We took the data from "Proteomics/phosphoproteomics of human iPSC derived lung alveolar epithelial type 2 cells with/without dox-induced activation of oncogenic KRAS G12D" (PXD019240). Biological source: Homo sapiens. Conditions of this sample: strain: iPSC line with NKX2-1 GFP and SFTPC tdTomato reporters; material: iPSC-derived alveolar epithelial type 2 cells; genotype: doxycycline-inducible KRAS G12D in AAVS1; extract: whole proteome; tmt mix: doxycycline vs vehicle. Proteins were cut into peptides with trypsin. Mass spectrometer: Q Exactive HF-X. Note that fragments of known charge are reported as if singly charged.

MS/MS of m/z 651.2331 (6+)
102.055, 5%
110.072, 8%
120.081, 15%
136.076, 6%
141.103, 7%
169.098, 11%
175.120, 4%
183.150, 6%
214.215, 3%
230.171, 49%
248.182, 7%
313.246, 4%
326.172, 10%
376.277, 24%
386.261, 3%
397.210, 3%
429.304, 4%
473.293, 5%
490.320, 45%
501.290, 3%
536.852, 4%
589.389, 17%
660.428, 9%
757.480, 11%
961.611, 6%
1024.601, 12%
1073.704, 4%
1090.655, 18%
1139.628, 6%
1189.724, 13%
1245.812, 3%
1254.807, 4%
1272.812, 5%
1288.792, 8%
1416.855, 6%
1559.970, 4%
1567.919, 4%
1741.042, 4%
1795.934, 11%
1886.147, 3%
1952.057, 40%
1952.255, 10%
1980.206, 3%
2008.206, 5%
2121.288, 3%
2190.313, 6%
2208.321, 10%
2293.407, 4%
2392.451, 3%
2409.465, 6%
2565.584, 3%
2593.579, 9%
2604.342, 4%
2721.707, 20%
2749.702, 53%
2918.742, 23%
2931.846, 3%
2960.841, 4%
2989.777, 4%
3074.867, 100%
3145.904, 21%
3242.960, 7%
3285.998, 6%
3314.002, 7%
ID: (tmt)-SSSLK(tmt)EVVAGAPRPGLLSLAK(tmt)PLDAPAVNK(tmt)
Est. probability: 99%
Theoretical neutral mass: 3901.3540 Da | Precursor mass error: +0.2 ppm | Matched intensity: 69% | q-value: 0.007 | Order not fixed by the main ion series: S1-K5, A9-G10, A11-R13, P14-L16, L19-A20, P22-D24
Labelled peaks: {"376.277": "y1 +K(tmt)", "490.320": "y2 +N", "589.389": "y3 +V", "660.428": "y4 +A", "757.480": "y5 +P", "961.611": "b5", "1090.655": "b6 +E", "1189.724": "b7 +V", "1288.792": "b8 +V", "1416.855": "b10 +AG", "1741.042": "b13 +APR", "2008.206": "b16 +PGL", "2121.288": "b17 +L", "2208.321": "b18 +S", "2392.451": "b20 +LA", "2749.702": "b21 +K(tmt)", "3074.867": "b24 +PLD", "3145.904": "b25 +A", "3242.960": "b26 +P", "3314.002": "b27 +A", "473.293": "y2-NH3", "1567.919": "b12-NH3", "2190.313": "b18-H2O", "1980.206": "a16", "2721.707": "a21", "3285.998": "a27", "141.103": "int. AP-CO", "169.098": "int. AP", "326.172": "int. PLD", "397.210": "int. PLDA", "429.304": "int. AK(tmt)", "102.055": "immonium E", "230.171": "cleaved tag"}